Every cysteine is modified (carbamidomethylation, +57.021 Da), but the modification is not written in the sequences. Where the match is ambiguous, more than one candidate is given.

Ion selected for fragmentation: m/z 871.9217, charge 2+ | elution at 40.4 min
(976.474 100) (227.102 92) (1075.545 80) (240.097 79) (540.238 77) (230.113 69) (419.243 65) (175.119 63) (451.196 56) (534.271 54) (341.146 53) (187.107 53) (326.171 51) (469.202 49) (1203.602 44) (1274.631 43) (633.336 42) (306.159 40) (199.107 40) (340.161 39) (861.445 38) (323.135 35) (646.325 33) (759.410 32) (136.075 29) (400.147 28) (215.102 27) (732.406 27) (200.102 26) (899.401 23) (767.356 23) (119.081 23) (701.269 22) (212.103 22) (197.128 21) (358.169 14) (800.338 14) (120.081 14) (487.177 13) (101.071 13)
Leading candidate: [Gln->pyro-Glu]-QQTQAQVDEVVDIMR - confident
Modifications: cyclisation to pyroglutamate on the N-terminus
Monoisotopic mass: 1741.8305 Da
Backbone bonds with an ion: 13 of 14
Protein match: Vesicle-associated membrane protein 2 (VAMP2, P63027)
Location: 33-47
Identified fragments: imm Q = 101.07; y1 = 175.12; VD-CO internal = 187.11; QA internal = 200.10; a2 = 212.10; VD internal = 215.10; QT internal = 230.11; b2 = 240.10; y2 = 306.16; b3-H2O = 323.14; QTQ-H2O internal = 340.16; b3 = 341.15; QTQ internal = 358.17; y3 = 419.24; b4-H2O = 451.20; b4 = 469.20; y4 = 534.27; b5 = 540.24; y5 = 633.34; y6 = 732.41; b7 = 767.36; y7 = 861.45; y8 = 976.47; y9 = 1075.55; y10 = 1203.60; y11 = 1274.63

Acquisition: Sample: Homo sapiens. Conditions of this sample: run type: fraction series; material: post-mortem brain tissue; clinical group: dementia; fraction: ERLIC fraction 14. Note that fragmentation was by HCD.